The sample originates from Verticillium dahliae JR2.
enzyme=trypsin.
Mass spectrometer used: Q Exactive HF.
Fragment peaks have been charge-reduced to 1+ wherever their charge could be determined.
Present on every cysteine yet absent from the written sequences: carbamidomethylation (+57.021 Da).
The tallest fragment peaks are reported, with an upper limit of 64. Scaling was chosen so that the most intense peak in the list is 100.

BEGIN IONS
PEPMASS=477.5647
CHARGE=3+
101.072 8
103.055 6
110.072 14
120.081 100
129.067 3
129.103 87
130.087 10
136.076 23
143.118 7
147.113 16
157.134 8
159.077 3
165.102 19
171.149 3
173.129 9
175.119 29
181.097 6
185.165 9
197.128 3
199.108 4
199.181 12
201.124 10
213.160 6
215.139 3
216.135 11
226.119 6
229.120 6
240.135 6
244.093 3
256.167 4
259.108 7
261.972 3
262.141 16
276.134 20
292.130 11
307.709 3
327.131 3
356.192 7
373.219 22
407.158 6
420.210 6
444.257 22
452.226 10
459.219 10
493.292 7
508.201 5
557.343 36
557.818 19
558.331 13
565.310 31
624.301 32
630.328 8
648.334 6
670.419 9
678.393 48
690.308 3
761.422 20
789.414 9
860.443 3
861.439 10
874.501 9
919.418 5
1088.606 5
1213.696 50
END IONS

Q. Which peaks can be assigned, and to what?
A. 147.113 y1 +K, 262.141 y2 +D, 420.210 y4 +GT, 624.301 y6 +FG, 292.130 b2 +YQ, 407.158 b3 +D, 508.201 b4 +T, 129.103 y1-H2O, 130.087 y1-NH3, 459.219 y5-H2O, 690.308 b6-H2O, 101.072 immonium Q, 120.081 immonium F, 136.076 immonium Y

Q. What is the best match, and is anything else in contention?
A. YQDTVTVFGGTDK
Confidence: 99%